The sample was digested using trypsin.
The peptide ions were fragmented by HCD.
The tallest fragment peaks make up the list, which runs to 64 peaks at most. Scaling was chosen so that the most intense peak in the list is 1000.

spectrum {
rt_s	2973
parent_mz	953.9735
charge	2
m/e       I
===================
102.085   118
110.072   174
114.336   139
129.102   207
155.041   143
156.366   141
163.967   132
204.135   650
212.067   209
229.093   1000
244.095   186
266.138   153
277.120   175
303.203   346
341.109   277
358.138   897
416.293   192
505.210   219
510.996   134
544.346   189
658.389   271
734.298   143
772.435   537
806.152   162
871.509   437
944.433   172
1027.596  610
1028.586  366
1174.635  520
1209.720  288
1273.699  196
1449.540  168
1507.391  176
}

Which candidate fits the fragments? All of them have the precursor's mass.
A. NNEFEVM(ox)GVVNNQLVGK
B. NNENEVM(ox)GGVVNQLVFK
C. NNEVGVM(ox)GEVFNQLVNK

A, namely NNEFEVM(ox)GVVNNQLVGK. The matched b and y ions number 13 for A, 2 for B and 2 for C.

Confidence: firm
Annotation: 204.135 [y2], 303.203 [y3], 416.293 [y4], 544.346 [y5], 658.389 [y6], 772.435 [y7], 871.509 [y8], 1027.596 [y10], 1174.635 [y11], 1273.699 [y12], 229.093 [b2], 358.138 [b3], 505.210 [b4], 129.102 [y1-H2O], 212.067 [b2-NH3], 341.109 [b3-NH3], 244.095 [internal NE], 277.120 [internal EF]